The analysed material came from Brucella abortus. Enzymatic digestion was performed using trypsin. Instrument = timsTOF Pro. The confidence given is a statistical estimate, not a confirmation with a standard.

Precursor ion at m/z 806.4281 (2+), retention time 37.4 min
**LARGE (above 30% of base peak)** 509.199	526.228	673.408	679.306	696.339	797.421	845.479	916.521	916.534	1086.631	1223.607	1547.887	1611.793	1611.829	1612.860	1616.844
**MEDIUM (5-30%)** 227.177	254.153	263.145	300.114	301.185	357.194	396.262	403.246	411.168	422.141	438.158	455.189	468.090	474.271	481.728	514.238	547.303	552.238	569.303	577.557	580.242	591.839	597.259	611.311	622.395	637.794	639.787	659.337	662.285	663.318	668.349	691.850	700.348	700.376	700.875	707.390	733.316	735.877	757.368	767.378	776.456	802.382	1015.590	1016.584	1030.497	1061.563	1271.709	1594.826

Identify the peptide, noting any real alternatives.
1) NPENAAVAATTGLLNR, probability 99%

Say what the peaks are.
438.158,b4-NH3+
455.189,b4+
509.199,b5-NH3+
526.228,b5+
580.242,b6-NH3+
597.259,b6+
673.408,y6+
679.306,b7-NH3+
696.339,b7+
700.875,y14++
767.378,b8+
797.421,precursor-H2O++
845.479,y8+
916.521,y9+
1015.590,y10+
1016.584,y10+ 13C
1086.631,y11+
1271.709,y13+

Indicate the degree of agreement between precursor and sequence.
Against the calculated m/z of 806.4261, the error is +2.5 ppm.

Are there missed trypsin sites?
No missed sites.